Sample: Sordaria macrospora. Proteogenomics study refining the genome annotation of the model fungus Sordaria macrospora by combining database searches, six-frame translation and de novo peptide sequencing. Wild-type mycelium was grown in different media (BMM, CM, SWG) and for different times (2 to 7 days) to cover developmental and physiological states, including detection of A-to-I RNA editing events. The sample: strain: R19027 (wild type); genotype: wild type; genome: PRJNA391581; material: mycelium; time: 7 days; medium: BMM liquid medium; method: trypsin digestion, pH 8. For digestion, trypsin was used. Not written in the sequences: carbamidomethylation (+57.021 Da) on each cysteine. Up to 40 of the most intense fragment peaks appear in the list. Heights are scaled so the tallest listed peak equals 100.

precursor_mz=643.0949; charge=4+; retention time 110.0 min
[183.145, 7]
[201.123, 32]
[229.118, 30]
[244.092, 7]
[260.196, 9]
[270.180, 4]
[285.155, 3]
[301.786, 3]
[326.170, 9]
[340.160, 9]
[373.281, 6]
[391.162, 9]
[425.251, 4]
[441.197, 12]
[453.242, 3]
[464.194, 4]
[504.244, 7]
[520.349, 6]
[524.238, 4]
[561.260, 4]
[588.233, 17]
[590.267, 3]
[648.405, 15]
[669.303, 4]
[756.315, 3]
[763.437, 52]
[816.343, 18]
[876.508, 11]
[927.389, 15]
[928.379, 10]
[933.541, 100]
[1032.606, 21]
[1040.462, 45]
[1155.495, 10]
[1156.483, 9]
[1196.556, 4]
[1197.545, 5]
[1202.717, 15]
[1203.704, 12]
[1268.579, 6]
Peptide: VEPIDDM(+15.99)PAGNIVGLVGIDQFLLK
Confidence: very high
Mass error: -0.2 ppm; Intensity explained: 76%; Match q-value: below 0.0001; Measured neutral mass: 2568.350 Da
Peak assignments:
201.123: a2+
229.118: b2+
244.092: internal-DQ
260.196: y2+
270.180: internal-IVG
285.155: internal-GNI
326.170: b3+
340.160: internal-PAGN
373.281: y3+
391.162: internal-DQF
441.197: internal-PIDD
453.242: internal-PAGNI
504.244: internal-IDQF
520.349: y4+
588.233: internal-PIDDM(+15.99)
648.405: y5+
669.303: b6+
763.437: y6+
816.343: b7+
876.508: y7+
933.541: y8+
1032.606: y9+
1155.495: b11+
1202.717: y11+
1268.579: b12+